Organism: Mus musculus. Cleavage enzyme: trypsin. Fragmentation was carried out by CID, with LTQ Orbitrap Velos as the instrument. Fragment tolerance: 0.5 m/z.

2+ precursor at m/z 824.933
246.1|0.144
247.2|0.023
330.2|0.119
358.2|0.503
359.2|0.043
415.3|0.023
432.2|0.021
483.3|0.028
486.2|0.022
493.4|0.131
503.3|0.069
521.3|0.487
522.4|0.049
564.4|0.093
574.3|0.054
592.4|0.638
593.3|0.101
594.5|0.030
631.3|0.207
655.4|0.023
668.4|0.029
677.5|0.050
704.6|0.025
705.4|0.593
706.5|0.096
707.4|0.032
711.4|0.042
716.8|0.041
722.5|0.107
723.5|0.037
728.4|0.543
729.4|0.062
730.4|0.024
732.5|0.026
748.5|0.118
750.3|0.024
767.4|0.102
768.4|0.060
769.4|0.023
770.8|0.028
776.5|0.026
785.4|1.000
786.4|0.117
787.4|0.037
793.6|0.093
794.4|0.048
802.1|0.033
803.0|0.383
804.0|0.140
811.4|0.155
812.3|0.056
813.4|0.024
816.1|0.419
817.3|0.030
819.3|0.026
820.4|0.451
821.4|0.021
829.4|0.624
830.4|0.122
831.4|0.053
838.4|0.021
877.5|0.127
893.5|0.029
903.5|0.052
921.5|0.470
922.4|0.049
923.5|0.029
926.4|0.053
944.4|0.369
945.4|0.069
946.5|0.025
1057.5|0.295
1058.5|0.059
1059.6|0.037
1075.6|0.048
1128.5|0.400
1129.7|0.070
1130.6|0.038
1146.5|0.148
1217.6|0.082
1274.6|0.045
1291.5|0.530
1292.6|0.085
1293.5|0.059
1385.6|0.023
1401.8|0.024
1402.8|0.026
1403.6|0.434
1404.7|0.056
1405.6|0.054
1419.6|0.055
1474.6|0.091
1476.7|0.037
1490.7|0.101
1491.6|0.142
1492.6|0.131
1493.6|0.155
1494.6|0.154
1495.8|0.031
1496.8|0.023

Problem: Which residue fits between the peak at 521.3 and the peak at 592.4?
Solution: Measured gap 71.1 versus residue mass 71.0: a match to alanine (A).

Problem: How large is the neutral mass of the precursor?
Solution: The calculation (m/z − 1.00728) × 2 returns 1647.851 Da.

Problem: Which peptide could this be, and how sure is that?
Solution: [TMT6plex]-QYALDTPGAAGEAR
How sure: 99%

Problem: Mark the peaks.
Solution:
- y2, 246.1
- y4, 432.2
- y7, 631.3
- y8, 728.4
- y9, 829.4
- y10, 944.4
- y11, 1057.5
- y12, 1128.5
- y13, 1291.5
- b1, 358.2
- b2, 521.3
- b3, 592.4
- b4, 705.4
- b5, 820.4
- b6, 921.5
- b8, 1075.6
- b9, 1146.5
- b10, 1217.6
- b12, 1403.6
- b13, 1474.6
- y5-NH3, 486.2
- y8-NH3, 711.4
- y9-H2O, 811.4
- y10-H2O, 926.4
- b6-H2O, 903.5
- b12-H2O, 1385.6
- a1, 330.2
- a2, 493.4
- a3, 564.4
- a4, 677.5
- a6, 893.5
- prec-H2O(2+), 816.1
- b1 13C, 359.2
- b2 13C, 522.4
- b3 13C, 593.3
- b4 13C, 706.5
- y8 13C, 729.4
- b5 13C, 821.4
- y9 13C, 830.4
- b6 13C, 922.4
- y10 13C, 945.4
- y13 13C, 1292.6
- b12 13C, 1404.7

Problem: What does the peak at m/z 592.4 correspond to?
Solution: The annotation at m/z 592.4 is b3, which stands for the first 3 residues (QYA), charge 1+.

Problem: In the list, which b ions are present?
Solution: b1, b2, b3, b4, b5, b6, b8, b9, b10, b12 and b13.